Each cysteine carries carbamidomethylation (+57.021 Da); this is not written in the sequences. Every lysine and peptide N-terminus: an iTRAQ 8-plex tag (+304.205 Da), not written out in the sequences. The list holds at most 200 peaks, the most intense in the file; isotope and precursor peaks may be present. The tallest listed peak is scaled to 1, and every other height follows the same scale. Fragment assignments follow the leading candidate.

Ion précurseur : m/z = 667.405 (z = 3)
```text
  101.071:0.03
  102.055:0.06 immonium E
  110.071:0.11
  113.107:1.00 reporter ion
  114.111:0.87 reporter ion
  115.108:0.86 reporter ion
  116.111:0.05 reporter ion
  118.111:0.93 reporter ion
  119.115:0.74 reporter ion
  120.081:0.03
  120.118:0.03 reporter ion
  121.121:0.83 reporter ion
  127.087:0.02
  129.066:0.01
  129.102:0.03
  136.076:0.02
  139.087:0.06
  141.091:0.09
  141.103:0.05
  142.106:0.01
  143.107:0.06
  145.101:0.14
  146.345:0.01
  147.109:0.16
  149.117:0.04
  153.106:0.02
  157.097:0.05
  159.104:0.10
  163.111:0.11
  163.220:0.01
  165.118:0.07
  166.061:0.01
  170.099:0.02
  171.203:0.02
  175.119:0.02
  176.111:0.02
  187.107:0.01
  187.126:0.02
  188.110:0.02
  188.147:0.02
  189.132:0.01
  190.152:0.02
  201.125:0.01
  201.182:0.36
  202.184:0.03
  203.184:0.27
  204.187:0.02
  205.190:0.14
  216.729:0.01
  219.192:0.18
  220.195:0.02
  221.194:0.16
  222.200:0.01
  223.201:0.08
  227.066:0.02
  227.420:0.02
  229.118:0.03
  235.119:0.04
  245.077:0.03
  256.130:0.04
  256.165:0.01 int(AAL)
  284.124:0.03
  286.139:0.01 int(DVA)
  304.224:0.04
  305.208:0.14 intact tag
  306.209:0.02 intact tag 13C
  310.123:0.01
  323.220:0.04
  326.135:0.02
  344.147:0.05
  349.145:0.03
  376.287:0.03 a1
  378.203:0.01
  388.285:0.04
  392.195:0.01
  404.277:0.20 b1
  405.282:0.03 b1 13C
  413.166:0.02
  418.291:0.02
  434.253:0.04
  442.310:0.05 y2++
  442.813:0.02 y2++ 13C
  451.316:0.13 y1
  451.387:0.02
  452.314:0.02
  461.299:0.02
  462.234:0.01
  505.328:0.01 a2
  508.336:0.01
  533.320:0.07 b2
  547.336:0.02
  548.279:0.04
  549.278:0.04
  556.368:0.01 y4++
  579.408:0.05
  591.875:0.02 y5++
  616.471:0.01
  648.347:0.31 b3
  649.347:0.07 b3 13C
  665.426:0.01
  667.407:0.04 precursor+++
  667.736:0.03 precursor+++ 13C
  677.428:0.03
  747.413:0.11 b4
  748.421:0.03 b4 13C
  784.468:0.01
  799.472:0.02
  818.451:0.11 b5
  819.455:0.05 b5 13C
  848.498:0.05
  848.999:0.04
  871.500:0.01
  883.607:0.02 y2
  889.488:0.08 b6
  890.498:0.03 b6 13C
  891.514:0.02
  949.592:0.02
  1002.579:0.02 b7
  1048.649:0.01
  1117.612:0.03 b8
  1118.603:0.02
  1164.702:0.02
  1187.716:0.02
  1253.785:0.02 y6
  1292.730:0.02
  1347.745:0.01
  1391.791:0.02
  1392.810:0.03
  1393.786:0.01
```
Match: VEDVAALDKK
Reliability: 99%
Formula: C68[13C]21H154N21[15N]3O26 | Calculated monoisotopic mass: 1999.2082 Da | Explained intensity: 65% | Neutral mass: 1999.193 Da

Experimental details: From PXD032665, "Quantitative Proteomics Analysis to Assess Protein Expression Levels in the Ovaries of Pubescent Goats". organism=Capra hircus. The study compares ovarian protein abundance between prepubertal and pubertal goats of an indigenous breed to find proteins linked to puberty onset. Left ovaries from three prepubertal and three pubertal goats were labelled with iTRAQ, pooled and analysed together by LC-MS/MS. Recorded for this sample: strain: Anhui white goat; material: ovary; itraq mix: prepubertal and pubertal ovaries. The digesting enzyme was trypsin. Instrument for these spectra: Q Exactive HF.